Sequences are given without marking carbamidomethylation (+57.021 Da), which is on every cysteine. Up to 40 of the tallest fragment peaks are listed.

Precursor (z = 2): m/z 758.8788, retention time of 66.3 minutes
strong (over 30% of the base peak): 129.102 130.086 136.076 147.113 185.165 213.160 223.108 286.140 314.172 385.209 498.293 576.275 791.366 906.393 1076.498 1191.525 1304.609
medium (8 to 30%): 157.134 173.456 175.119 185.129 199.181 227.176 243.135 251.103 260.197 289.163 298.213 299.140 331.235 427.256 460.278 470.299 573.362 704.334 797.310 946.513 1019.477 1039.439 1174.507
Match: VLIDGIDSQGTENR (confidence 0.90)
Modified residues: none
Molecular formula: C62H105N19O25
Theoretical neutral mass: 1515.7529 Da
Explained intensity: 55%
Protein's organism: Fusobacterium nucleatum
Fragment ions: 175.119 is y1; 185.165 is a2; 199.181 is int LI-CO; 213.160 is b2; 227.176 is int LI; 286.140 is int IDG; 289.163 is y2; 470.299 is a5; 498.293 is b5; 576.275 is y5; 704.334 is y6; 791.366 is y7; 906.393 is y8; 1019.477 is y9; 1076.498 is y10; 1174.507 is y11-NH3; 1191.525 is y11; 1304.609 is y12

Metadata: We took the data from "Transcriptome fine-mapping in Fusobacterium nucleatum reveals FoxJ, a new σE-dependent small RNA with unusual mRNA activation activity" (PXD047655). Sample species: Fusobacterium nucleatum subsp. nucleatum ATCC 23726. Sample conditions: strain: ATCC 23726; material: cells; genome: NZ_CP028109.1. Digestion was done with trypsin. For these measurements the instrument was Orbitrap Fusion and fragmentation was done by HCD.